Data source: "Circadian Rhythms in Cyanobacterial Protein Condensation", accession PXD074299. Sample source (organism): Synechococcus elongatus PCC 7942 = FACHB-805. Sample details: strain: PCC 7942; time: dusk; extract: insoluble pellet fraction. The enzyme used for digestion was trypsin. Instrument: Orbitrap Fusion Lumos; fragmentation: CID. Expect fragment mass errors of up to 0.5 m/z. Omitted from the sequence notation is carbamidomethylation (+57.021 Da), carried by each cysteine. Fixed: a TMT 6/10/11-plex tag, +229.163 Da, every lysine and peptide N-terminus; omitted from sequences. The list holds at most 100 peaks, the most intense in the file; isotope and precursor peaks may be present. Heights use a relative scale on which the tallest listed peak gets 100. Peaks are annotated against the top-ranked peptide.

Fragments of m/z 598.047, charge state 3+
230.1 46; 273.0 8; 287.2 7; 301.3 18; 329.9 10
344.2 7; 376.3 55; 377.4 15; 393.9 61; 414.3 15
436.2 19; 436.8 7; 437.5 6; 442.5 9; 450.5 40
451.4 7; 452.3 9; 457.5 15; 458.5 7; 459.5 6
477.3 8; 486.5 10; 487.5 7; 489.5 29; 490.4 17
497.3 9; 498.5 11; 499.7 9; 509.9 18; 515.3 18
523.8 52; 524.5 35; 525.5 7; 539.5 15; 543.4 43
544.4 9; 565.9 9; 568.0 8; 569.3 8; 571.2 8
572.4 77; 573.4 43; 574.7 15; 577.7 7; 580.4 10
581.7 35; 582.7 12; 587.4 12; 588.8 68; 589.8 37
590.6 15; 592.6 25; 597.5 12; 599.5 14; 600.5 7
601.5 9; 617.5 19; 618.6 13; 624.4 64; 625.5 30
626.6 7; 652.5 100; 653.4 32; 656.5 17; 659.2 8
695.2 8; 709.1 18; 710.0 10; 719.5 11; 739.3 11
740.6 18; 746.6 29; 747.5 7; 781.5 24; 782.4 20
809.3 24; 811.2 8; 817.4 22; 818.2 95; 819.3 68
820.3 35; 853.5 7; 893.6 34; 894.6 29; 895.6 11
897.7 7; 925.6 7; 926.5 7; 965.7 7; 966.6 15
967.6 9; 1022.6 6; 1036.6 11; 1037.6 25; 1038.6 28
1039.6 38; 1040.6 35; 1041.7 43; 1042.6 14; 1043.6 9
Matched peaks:
y1 +K	376.3
y2 +L	489.5
y3 +Q	617.5
y4 +E	746.6
y5 +F	893.6
y7++ +QI	568.0
b1 +K	587.4
b2++ +A	329.9
b3++ +Q	393.9
b4++ +I	450.5
b5++ +F	523.8
b6++ +E	588.8
b7++ +Q	652.5
b8++ +L	709.1
y1 isotope	377.4
y4 isotope	747.5
Interpretation: KAQIFEQLK (confidence 0.99)
Monoisotopic mass: 1791.1227 Da
Protein's organism: Synechococcus elongatus
Neutral mass: 1791.119 Da
Residues whose order the peaks leave open: none